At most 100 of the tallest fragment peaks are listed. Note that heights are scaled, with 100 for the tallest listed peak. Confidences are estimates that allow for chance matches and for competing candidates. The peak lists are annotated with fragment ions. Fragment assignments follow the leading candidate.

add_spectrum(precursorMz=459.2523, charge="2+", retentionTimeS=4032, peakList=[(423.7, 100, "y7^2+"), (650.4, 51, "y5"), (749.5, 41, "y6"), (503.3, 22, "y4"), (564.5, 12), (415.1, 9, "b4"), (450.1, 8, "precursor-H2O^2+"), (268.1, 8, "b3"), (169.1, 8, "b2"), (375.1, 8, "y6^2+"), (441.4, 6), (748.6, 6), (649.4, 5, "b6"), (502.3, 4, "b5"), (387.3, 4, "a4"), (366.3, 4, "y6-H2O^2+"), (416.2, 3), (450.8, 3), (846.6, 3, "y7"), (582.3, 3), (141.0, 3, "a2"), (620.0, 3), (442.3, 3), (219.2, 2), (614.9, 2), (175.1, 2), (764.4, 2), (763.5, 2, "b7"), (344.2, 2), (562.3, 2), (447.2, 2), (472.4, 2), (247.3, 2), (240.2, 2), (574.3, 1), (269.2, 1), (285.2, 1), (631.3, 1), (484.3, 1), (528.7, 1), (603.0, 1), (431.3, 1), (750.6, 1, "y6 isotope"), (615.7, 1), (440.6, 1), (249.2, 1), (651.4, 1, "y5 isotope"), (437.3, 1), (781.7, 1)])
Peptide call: APVFSFNK[Label:13C(6)15N(2)] (prob. 99%)
Theoretical neutral mass: 916.4898 Da
Precursor mass error: +0.3 ppm
Explained intensity: 79%
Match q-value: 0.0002
Species: Staphylococcus aureus
Neutral mass: 916.490 Da
Order not shown by the fragments: none

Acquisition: organism=Staphylococcus aureus subsp. aureus str. Newman. Peptides were generated by digestion with trypsin. Precursor fragmentation: CID. Fragment tolerance: 0.5 m/z.